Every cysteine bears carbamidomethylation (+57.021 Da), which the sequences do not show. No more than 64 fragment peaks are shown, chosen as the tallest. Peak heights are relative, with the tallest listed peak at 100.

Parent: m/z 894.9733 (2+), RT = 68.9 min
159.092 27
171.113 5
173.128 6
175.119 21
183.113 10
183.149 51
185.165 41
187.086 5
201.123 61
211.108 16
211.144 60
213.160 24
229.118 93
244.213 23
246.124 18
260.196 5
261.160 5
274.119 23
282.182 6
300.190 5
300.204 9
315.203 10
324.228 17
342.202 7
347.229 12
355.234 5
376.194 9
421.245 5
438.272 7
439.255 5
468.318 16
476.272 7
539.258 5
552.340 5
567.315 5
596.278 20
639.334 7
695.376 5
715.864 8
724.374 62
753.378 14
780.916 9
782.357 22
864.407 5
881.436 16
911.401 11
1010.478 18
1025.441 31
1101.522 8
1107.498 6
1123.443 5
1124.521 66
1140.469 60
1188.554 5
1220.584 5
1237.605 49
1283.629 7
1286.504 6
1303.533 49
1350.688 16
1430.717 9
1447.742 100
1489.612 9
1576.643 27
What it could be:
* EVIPLINEQNYESIK, 0.99
Modifications: none
Precursor mass error: +0.8 ppm
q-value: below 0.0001
Source protein: Isopentenyl phosphate kinase (EHI_178490, C4LUR5)
Taxon: Entamoeba histolytica
Order not fixed by the main ion series: E1-V2, I14-K15
Fragment ions: 183.149 (internal IP-28), 201.123 (a2), 211.108 (b2-18), 211.144 (internal IP), 229.118 (b2), 260.196 (y2), 324.228 (internal IPL), 342.202 (b3), 347.229 (y3), 421.245 (b4-18), 438.272 (internal PLIN), 439.255 (b4), 476.272 (y4), 552.340 (b5), 567.315 (internal PLINE), 639.334 (y5), 695.376 (internal PLINEQ), 715.864 (y12-17^2), 724.374 (y12^2), 753.378 (y6), 780.916 (y13^2), 864.407 (y7-17), 881.436 (y7), 1010.478 (y8), 1107.498 (y9-17), 1124.521 (y9), 1220.584 (y10-17), 1237.605 (y10), 1350.688 (y11), 1430.717 (y12-17), 1447.742 (y12)
Likely co-fragmented peptide: LVSWYDNEWGYSNR (2+, m/z 894.90): 175.119 (y1), 213.160 (b2), 300.190 (b3), 376.194 (y3), 539.258 (y4), 596.278 (y5), 782.357 (y6), 911.401 (y7), 1025.441 (y8), 1140.469 (y9), 1303.533 (y10), 1489.612 (y11), 1576.643 (y12)

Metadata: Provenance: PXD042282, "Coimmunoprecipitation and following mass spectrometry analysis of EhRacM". Source organism: Entamoeba histolytica HM-1:IMSS. The protease used was trypsin. Data were collected on Orbitrap Fusion Lumos.